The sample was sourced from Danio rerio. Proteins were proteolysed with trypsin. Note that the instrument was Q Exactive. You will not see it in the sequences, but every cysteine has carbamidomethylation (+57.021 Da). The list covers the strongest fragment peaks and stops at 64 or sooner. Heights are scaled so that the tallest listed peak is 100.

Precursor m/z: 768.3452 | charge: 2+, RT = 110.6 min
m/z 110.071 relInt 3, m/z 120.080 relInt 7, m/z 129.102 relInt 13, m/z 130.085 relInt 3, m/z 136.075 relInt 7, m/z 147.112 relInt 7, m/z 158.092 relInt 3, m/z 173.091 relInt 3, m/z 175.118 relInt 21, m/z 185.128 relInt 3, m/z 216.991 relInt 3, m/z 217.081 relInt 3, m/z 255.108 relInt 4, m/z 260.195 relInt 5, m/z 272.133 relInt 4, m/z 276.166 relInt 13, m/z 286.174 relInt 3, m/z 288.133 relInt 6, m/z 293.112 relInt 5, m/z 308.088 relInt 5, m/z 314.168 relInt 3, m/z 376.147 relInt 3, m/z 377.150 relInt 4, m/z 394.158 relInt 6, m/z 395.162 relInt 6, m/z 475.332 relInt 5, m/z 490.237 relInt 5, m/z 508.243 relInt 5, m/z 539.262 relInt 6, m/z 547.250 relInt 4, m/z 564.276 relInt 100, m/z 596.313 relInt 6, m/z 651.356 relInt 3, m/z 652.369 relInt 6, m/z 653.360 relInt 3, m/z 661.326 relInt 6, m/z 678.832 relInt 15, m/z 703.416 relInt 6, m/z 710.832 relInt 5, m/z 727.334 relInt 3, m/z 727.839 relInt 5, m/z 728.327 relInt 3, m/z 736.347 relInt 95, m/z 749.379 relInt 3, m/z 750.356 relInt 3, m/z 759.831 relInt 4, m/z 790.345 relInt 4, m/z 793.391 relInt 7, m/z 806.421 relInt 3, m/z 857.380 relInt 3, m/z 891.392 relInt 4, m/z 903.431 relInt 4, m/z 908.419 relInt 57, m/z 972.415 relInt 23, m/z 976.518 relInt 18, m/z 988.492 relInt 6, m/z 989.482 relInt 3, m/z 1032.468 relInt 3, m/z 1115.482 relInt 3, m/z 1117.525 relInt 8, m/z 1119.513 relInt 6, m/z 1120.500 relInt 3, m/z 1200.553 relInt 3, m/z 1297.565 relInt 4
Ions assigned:
ion	m/z
Imm-Y	136.075
y1-NH3	158.092
y1	175.118
b2-NH3	255.108
b2	272.133
internal DPY	376.147
y4-NH3	547.250
y4	564.276
y12-CH4SO++	678.832
y12++	710.832
precursor-CH4SO++	736.347
precursor-NH3++	759.831
b8-CH4SO	793.391
b8	857.380
b9-CH4SO	908.419
b9	972.415
y10	1117.525
y11-CH4SO	1200.553
Interpretation: DRM[Oxidation]PGNGLDPYER
P(correct): 0.90
Modified residues: oxidation on M3 | Elemental formula: C63H98N20O23S | Share of listed intensity explained: 62% | From protein: RNA-binding motif protein 4.3 (rbm4.3, Q6NXC1) | Position in protein: 255-267 | Observed mass: 1534.676 Da